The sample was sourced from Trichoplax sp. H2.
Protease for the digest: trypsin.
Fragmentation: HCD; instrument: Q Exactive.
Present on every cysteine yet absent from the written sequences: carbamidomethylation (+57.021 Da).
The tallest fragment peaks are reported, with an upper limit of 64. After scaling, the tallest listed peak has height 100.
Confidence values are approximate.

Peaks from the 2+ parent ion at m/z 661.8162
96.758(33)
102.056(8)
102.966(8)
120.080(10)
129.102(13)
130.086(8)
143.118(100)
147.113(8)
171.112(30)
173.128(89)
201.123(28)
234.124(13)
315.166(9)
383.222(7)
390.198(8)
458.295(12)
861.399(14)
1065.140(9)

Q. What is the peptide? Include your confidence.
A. SINFDDIQNEK (confident)

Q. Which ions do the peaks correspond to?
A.
mz,ion
102.056,imm. E
120.080,imm. F
129.102,y1-H2O
130.086,y1-NH3
147.113,y1
173.128,a2
201.123,b2
315.166,b3
390.198,y3
861.399,y7

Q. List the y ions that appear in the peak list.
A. y1, y3 and y7.